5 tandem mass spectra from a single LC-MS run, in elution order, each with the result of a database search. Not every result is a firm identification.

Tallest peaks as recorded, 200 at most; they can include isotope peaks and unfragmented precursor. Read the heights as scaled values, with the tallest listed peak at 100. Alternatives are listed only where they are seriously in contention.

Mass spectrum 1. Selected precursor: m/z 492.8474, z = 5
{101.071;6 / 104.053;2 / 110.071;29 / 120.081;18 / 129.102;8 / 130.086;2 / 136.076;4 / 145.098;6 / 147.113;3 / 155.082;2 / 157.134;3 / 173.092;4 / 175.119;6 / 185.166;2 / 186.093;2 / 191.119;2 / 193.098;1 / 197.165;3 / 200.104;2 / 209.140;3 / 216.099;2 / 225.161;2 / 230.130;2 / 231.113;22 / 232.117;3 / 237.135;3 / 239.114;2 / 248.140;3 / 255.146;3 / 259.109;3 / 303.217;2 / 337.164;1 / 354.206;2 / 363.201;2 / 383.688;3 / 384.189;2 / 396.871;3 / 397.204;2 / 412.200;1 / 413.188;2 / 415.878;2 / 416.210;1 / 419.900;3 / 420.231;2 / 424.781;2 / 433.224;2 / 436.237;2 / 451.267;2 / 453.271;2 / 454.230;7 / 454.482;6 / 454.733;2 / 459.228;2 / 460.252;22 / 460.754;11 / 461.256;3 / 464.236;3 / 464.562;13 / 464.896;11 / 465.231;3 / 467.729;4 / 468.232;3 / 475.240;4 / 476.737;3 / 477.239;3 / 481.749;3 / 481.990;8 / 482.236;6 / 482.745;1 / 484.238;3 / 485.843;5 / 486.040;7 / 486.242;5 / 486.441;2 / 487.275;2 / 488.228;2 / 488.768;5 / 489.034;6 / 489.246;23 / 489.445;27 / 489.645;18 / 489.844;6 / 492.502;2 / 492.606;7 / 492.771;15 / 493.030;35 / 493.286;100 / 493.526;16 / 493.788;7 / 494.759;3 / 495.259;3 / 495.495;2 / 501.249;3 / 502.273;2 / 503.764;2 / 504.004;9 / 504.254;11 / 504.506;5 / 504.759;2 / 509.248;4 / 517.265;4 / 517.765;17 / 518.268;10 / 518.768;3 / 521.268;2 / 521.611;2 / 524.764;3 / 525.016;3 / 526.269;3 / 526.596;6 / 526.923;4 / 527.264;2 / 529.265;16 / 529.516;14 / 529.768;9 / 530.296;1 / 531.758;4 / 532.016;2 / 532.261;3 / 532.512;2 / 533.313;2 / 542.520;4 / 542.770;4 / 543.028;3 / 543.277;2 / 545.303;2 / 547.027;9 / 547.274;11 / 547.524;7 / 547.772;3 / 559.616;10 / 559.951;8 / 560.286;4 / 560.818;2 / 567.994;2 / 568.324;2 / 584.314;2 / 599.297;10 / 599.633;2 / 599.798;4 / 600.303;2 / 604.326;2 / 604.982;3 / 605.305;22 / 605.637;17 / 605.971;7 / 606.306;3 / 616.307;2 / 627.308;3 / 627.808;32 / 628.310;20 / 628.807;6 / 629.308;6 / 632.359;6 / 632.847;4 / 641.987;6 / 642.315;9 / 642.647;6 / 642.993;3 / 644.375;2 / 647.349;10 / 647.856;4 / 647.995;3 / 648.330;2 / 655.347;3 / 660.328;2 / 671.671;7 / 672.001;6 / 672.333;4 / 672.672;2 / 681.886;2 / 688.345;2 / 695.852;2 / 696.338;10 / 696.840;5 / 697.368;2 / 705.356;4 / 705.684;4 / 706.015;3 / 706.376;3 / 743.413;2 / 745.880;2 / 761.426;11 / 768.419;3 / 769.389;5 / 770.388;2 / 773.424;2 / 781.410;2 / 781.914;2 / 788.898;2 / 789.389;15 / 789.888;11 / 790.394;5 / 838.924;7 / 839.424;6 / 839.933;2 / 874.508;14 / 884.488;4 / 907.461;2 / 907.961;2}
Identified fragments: y1+ 175.119 | y3+ 363.201 | y6+ 706.376 | y8++ 460.252 | y9++ 517.765 | y10++ 599.297 | y11++ 627.808 | y12++ 696.338 | y12+++ 464.562 | y13++ 745.880 | y14++ 789.389 | y14+++ 526.596 | y15++ 838.924 | y15+++ 559.616 | y16++ 907.461 | y16+++ 605.305 | y17+++ 647.995 | y18+++ 671.671 | y19+++ 705.356 | y4-NH3++ 230.130 | y9-NH3++ 509.248 | b2-NH3+ 259.109 | b5-H2O+ 501.249 | b7-H2O++ 383.688 | b8-H2O++ 433.224 | b9-H2O++ 476.737 | b10-H2O++ 526.269 | a1+ 101.071 | a2+ 248.140 | prec-H2O^5 489.246 | prec-NH3^5 489.445 | AT-CO internal 145.098 | AT-H2O internal 155.082 | AT internal 173.092 | AQ internal 200.104 | HV-CO internal 209.140 | HV internal 237.135 | AQH internal 337.164 | imm(H) 110.071 | imm(F) 120.081 | imm(Y) 136.076 | b7-H2O++ iso1 384.189 | y8++ iso1 460.754 | y8++ iso2 461.256 | y12+++ iso1 464.896 | y12+++ iso2 465.231 | b9-H2O++ iso1 477.239 | prec-NH3^5 iso1 489.645 | prec-NH3^5 iso2 489.844 | y9++ iso1 518.268 | y9++ iso2 518.768 | y15+++ iso1 559.951 | y15+++ iso2 560.286 | y10++ iso1 599.798 | y10++ iso2 600.303 | y16+++ iso1 605.637 | y16+++ iso2 605.971 | y16+++ iso3 606.306 | y11++ iso1 628.310 | y11++ iso2 628.807 | y11++ iso3 629.308 | y17+++ iso1 648.330 | y18+++ iso1 672.001 | y18+++ iso2 672.333 | y18+++ iso3 672.672 | y12++ iso1 696.840 | y19+++ iso1 705.684 | y19+++ iso2 706.015 | y14++ iso1 789.888 | y14++ iso2 790.394 | y15++ iso1 839.424 | y16++ iso1 907.961
Best candidate: QFATAQHVSVHGYN[Deamidated]GRETLTSR [firm]
Monoisotopic mass: 2459.1942 Da
Organism: Akkermansia muciniphila

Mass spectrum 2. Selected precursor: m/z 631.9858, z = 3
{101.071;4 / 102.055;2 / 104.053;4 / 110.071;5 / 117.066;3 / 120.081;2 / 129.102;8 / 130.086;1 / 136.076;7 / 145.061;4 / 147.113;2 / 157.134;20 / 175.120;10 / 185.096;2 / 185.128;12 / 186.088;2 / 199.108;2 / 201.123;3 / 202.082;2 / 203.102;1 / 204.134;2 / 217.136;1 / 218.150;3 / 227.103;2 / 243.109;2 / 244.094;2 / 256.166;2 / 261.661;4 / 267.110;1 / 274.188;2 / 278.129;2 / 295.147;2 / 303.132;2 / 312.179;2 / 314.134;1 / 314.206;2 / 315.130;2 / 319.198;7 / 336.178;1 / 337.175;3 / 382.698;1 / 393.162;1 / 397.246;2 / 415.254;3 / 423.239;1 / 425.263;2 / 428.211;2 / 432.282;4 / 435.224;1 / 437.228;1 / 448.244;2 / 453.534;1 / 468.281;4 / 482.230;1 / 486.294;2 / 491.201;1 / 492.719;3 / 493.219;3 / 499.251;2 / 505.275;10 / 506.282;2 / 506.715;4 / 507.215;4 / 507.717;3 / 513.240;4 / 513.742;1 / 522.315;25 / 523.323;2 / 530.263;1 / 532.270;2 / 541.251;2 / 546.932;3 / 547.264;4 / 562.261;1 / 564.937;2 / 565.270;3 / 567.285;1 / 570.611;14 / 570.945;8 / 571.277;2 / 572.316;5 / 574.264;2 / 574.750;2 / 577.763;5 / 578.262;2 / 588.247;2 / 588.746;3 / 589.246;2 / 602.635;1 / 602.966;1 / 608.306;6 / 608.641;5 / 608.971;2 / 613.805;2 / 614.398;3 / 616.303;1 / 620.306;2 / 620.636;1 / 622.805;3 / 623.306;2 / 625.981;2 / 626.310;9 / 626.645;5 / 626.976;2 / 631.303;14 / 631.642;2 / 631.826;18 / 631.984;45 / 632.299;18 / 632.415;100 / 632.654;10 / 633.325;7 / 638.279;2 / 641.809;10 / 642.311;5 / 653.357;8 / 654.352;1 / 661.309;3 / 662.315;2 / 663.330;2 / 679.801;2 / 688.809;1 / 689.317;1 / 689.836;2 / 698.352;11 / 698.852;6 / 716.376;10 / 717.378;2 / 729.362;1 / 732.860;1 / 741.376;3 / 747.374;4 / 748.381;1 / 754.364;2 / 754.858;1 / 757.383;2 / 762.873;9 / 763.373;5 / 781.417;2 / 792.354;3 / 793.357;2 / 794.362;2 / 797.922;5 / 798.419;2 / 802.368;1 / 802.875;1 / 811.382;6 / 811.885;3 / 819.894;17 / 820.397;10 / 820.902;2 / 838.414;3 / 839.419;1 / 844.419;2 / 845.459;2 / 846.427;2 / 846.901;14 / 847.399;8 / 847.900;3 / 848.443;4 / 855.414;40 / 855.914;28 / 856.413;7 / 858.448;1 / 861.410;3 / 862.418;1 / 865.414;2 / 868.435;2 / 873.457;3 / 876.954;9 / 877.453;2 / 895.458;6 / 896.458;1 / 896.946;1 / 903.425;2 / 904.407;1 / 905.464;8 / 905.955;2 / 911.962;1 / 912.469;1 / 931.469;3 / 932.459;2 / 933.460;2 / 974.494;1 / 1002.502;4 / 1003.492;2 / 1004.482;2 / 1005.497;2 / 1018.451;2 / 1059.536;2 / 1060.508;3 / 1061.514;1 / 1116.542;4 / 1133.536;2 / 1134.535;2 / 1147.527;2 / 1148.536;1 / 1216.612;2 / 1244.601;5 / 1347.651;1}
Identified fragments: y1+ 175.120 | y2+ 274.188 | y5+ 505.275 | y7+ 747.374 | y9+ 932.459 | y10+ 1003.492 | y11++ 577.763 | y12++ 641.809 | y13++ 698.352 | y14++ 762.873 | y15++ 819.894 | y15+++ 546.932 | y16++ 855.414 | y16+++ 570.611 | y17++ 911.962 | y17+++ 608.306 | b2+ 185.128 | b3+ 256.166 | b5+ 499.251 | y6-NH3+ 616.303 | y7-H2O+ 729.362 | y13-NH3++ 689.836 | y14-NH3++ 754.364 | y15-NH3++ 811.382 | y16-NH3++ 846.901 | b5-NH3+ 482.230 | b8-H2O++ 437.228 | b16-NH3++ 802.368 | a2+ 157.134 | prec-H2O+++ 625.981 | prec-NH3+++ 626.310 | prec+++ 631.984 | GS-CO internal 117.066 | GS internal 145.061 | AN internal 186.088 | NQ internal 243.109 | NE internal 244.094 | ANE internal 315.130 | LANE internal 428.211 | imm(Q) 101.071 | imm(E) 102.055 | y5+ iso1 506.282 | y15+++ iso1 547.264 | y16+++ iso1 570.945 | y16+++ iso2 571.277 | y11++ iso1 578.262 | y17+++ iso1 608.641 | y17+++ iso2 608.971 | prec-NH3+++ iso1 626.645 | prec-NH3+++ iso2 626.976 | y12++ iso1 642.311 | y13++ iso1 698.852 | y7+ iso1 748.381 | y14++ iso1 763.373 | b16-NH3++ iso1 802.875 | y15-NH3++ iso1 811.885 | y15++ iso1 820.397 | y15++ iso2 820.902 | y16-NH3++ iso1 847.399 | y16-NH3++ iso2 847.900 | y16++ iso1 855.914 | y16++ iso2 856.413 | y17++ iso1 912.469 | y9+ iso1 933.460
Best candidate: ALANEIKEAANNQGSSVR plus a sodium ion in place of a proton (+21.982 Da), site not determined [good]
Organism: Akkermansia muciniphila

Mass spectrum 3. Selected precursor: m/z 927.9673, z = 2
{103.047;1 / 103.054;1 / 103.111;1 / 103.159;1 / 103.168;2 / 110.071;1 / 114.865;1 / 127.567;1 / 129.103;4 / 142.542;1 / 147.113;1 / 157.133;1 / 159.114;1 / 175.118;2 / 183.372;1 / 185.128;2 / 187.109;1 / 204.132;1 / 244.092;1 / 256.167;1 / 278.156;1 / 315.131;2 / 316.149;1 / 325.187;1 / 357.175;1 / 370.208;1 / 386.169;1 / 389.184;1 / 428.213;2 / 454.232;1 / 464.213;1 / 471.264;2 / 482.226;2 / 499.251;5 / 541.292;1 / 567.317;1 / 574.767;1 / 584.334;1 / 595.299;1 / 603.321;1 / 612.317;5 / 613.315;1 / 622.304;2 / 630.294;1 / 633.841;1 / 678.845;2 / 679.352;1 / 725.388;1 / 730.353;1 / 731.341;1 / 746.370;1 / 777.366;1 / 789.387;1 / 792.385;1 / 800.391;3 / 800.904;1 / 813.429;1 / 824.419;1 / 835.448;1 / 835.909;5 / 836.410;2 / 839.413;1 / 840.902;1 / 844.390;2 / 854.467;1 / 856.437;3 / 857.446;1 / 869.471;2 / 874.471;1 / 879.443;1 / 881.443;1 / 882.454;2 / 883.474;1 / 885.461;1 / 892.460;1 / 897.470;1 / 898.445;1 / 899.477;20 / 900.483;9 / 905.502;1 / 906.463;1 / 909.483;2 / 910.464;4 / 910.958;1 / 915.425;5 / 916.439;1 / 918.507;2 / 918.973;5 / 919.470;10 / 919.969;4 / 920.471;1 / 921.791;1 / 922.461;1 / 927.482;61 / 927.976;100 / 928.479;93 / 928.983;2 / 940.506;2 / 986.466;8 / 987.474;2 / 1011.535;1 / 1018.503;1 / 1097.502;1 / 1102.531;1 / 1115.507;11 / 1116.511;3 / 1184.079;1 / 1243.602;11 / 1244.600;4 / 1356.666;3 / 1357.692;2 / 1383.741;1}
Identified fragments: y1+ 175.118 | y7+ 730.353 | y8+ 844.390 | y9+ 915.425 | y10+ 986.466 | y11+ 1115.507 | y12+ 1243.602 | y12++ 622.304 | y13++ 678.845 | y15++ 800.391 | y16++ 835.909 | y17++ 892.460 | b2+ 185.128 | b3+ 256.167 | b4+ 370.208 | b5+ 499.251 | b8+ 869.471 | b9+ 940.506 | b10+ 1011.535 | b17++ 840.902 | y11-H2O+ 1097.502 | b5-NH3+ 482.226 | a2+ 157.133 | prec-H2O++ 918.973 | SV-CO internal 159.114 | SV internal 187.109 | NE internal 244.092 | ANE internal 315.131 | NEI internal 357.175 | EAAN internal 386.169 | LANE internal 428.213 | y13++ iso1 679.352 | y16++ iso1 836.410 | prec-H2O++ iso1 919.470 | prec-H2O++ iso2 919.969 | prec-H2O++ iso3 920.471 | y10+ iso1 987.474 | y11+ iso1 1116.511 | y12+ iso1 1244.600
Best candidate: ALANEIKEAANN[Ammonia-loss]QGSSVR [speculative]; alternatively ALANEIKEAAN[Ammonia-loss]NQGSSVR [speculative]; alternatively ALANEIKEAANNQ[Ammonia-loss]GSSVR [speculative]
The site of the modification is ambiguous.

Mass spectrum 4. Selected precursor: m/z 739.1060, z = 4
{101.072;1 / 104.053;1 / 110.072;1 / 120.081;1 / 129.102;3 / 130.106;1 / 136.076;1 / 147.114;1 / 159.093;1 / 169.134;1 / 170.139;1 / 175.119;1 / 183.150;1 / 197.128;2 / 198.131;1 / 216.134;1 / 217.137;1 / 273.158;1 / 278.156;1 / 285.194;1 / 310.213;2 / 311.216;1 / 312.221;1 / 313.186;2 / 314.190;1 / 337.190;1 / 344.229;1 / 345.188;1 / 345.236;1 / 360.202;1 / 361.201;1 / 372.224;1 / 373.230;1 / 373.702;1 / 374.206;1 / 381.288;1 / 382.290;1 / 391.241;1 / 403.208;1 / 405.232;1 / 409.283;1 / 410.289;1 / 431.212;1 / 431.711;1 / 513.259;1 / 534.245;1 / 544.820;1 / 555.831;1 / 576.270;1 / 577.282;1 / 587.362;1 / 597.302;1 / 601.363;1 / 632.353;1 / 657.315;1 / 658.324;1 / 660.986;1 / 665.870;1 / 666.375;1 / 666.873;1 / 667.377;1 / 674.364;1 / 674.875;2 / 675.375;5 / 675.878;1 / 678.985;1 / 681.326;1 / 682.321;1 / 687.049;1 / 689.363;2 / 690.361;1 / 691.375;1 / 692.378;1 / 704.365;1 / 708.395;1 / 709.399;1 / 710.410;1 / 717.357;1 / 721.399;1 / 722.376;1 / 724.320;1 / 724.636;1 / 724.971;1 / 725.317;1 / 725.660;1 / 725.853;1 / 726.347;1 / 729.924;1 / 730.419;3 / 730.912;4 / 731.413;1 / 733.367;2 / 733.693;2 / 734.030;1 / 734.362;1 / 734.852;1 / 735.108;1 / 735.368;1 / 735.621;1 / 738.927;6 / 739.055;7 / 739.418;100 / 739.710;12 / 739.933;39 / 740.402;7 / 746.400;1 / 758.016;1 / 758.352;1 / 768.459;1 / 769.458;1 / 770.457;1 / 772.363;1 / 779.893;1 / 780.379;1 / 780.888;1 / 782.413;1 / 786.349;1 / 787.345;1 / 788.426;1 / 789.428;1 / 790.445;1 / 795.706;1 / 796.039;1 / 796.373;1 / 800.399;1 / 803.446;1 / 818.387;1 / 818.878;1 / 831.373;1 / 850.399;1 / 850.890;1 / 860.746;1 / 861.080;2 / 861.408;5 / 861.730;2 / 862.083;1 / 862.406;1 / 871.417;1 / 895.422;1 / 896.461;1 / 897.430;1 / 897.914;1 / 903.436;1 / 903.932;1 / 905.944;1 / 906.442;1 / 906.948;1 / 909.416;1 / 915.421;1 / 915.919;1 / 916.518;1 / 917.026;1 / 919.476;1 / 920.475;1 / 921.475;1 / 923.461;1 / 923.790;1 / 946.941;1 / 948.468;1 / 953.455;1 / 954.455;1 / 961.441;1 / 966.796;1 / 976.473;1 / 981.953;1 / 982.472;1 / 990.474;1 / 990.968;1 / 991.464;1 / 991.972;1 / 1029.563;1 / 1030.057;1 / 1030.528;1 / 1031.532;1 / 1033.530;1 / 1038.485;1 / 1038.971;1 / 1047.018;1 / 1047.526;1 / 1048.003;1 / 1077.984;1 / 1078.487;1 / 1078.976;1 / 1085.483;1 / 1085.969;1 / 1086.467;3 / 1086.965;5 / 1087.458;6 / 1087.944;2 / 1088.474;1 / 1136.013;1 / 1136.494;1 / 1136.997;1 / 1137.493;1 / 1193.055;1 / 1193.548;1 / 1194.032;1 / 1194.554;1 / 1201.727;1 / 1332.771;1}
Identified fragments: y1+ 175.119 | y3+ 360.202 | y5+ 576.270 | y6+ 689.363 | y6++ 345.188 | y7+ 788.426 | y8+ 919.476 | y20++ 1085.969 | y20+++ 724.320 | b2+ 216.134 | b3+ 273.158 | b4+ 372.224 | b18++ 896.461 | a4+ 344.229 | imm(M) 104.053 | imm(H) 110.072 | b2+ iso1 217.137 | b4+ iso1 373.230 | y6+ iso1 690.361 | y7+ iso1 789.428 | y8+ iso1 920.475 | y8+ iso2 921.475 | y20++ iso1 1086.467 | y20++ iso2 1086.965 | y20++ iso3 1087.458
Best candidate: SKGVPVIVPMDEKGHCGGCHMVITDNAR as its M+3 isotope [good]
Monoisotopic mass: 2949.4082 Da
Organism: Akkermansia muciniphila

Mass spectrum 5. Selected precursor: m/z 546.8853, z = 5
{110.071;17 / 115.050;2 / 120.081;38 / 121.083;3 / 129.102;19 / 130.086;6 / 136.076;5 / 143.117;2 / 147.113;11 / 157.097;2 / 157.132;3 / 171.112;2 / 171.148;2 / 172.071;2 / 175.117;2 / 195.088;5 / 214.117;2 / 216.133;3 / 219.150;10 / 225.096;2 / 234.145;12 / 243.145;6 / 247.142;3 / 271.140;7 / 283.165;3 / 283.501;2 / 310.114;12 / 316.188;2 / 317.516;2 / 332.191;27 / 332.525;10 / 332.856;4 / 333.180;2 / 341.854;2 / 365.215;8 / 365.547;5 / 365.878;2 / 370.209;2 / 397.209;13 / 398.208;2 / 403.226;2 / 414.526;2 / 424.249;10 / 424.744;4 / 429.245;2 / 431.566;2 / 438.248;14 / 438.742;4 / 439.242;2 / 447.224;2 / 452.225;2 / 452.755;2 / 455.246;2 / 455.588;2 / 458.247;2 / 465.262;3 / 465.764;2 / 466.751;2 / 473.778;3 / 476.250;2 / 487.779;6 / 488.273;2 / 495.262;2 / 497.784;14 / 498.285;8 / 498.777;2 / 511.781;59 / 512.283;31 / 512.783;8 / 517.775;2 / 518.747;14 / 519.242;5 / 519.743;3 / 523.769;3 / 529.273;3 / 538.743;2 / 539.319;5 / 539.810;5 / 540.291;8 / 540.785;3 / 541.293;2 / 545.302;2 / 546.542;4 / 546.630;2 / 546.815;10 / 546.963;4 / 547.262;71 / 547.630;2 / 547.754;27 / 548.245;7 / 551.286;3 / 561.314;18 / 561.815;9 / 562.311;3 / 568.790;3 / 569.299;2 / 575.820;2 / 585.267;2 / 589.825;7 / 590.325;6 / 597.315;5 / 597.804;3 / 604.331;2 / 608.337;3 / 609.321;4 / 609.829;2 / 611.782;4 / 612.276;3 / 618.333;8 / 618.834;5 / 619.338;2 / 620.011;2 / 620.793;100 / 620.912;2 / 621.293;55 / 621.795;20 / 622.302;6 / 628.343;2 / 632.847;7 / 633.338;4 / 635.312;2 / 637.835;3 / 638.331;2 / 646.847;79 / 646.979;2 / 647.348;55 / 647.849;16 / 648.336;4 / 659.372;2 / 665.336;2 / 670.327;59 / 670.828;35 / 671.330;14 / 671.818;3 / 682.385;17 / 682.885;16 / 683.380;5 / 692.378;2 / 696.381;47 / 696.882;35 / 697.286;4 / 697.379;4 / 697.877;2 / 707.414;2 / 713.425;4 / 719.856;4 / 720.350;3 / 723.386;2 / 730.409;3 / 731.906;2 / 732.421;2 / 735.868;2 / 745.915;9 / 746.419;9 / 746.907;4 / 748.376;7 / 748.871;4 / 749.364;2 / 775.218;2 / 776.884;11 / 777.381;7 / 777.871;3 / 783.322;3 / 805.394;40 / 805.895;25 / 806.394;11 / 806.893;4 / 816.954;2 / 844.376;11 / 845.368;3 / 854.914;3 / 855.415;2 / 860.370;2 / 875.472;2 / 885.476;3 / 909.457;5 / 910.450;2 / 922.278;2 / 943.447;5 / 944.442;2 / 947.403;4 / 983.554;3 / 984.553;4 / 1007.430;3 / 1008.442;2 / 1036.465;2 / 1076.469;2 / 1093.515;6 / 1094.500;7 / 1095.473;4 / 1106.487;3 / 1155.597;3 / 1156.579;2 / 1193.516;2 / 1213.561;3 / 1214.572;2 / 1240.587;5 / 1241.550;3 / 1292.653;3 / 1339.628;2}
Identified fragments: y1+ 147.113 | y2+ 234.145 | y3+ 397.209 | y8++ 518.747 | y9+ 1093.515 | y10+ 1240.587 | y10++ 620.793 | y11++ 670.327 | y11+++ 447.224 | y12++ 719.856 | y13++ 748.376 | y14++ 776.884 | y15++ 805.394 | b2+ 195.088 | b3+ 310.114 | b6++ 333.180 | b8++ 438.248 | b9++ 511.781 | b10++ 561.314 | b11++ 589.825 | b12++ 618.333 | b13++ 646.847 | b13+++ 431.566 | b14++ 696.381 | b15++ 745.915 | b20+++ 682.385 | b24++ 1292.653 | y1-H2O+ 129.102 | y1-NH3+ 130.086 | y2-H2O+ 216.133 | y9-NH3++ 538.743 | y10-H2O++ 611.782 | y10-NH3++ 612.276 | b8-H2O++ 429.245 | b13-H2O++ 637.835 | GG internal 115.050 | VG internal 157.097 | GGG internal 172.071 | VGG internal 214.117 | FV-CO internal 219.150 | FV internal 247.142 | VGGG internal 271.140 | imm(H) 110.071 | imm(F) 120.081 | imm(Y) 136.076 | imm(F) iso1 121.083 | b9++ iso1 512.283 | b9++ iso2 512.783 | b10++ iso1 561.815 | b11++ iso1 590.325 | b12++ iso1 618.834 | b12++ iso2 619.338 | y10++ iso1 621.293 | y10++ iso2 621.795 | y10++ iso3 622.302 | b13-H2O++ iso1 638.331 | b13++ iso1 647.348 | b13++ iso2 647.849 | y11++ iso1 670.828 | y11++ iso2 671.330 | b14++ iso1 696.882 | b14++ iso2 697.379 | b14++ iso3 697.877 | b15++ iso1 746.419 | y13++ iso1 748.871 | y14++ iso1 777.381 | y15++ iso1 805.895 | y15++ iso2 806.394 | y15++ iso3 806.893
Best candidate: HGDKRAPIFVGGGVVFGPRPC[Propionamide]DYSK [fair]

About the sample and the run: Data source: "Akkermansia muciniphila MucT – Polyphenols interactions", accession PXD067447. The sample originates from Akkermansia muciniphila ATCC BAA-835. The study examines how the gut bacterium Akkermansia muciniphila MucT adapts at the proteome level to dietary proanthocyanidins, with attention to iron acquisition and xenosiderophore uptake. Cultures were grown in basal medium with cranberry PACs, grape skin PACs, urolithin A or a vehicle control, in triplicate, and harvested after 12 and 21 hours. Recorded for this sample: strain: MucT (ATCC BAA-835); material: cells; medium: basal medium; treatment: vehicle control; time: 12 h. Digested with trypsin. MS2 spectra: HCD, acquired on Orbitrap Exploris 480.